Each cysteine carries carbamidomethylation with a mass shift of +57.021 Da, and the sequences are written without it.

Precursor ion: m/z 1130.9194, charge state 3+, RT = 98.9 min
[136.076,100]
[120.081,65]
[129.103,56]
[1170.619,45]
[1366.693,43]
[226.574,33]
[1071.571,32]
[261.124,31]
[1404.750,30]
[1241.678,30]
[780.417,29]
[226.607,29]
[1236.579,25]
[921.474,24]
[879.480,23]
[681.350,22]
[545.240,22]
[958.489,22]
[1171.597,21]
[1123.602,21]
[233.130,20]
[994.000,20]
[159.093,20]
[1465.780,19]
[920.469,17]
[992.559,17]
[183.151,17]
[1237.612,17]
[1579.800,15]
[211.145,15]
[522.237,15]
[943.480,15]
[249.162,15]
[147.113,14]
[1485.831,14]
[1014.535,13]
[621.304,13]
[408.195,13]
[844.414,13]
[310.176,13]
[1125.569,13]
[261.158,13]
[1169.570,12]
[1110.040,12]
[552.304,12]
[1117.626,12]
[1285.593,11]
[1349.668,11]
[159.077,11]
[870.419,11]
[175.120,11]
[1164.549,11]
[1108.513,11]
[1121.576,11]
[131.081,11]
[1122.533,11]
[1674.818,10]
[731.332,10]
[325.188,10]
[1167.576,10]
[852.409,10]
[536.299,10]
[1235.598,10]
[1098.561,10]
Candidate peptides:
1) VKPEDELFLVAYPYFNVNEMLVVEELYK	99%
Modifications: none; Theoretical neutral mass: 3389.7145 Da; Error: +6.4 ppm; Bonds covered: 16 of 27
Explained peaks:
136.076 immonium Y
120.081 immonium F
129.103 y1-H2O
1170.619 b10
1366.693 y11
1071.571 b9
261.124 internal YP
1404.750 b12
1241.678 b11
780.417 y6
879.480 y7
681.350 y5
958.489 b8
1123.602 y9
233.130 internal YP-CO
994.000 y16 2+
1465.780 y12
992.559 y8
1579.800 y13
211.145 b2-NH3
522.237 internal PYFN
147.113 y1
621.304 internal PYFNV
408.195 internal PYF
310.176 y2
1125.569 b19-H2O 2+
261.158 internal LF
552.304 y4
1349.668 y11-NH3
536.299 b9 2+

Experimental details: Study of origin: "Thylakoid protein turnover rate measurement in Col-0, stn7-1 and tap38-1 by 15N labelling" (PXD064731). The sample under study is from Arabidopsis thaliana. Sample details: strain: Col-0; genotype: wild type; treatment: 15N metabolic labelling. Proteins were subjected to digestion with trypsin. Setup: Orbitrap Exploris 240, HCD.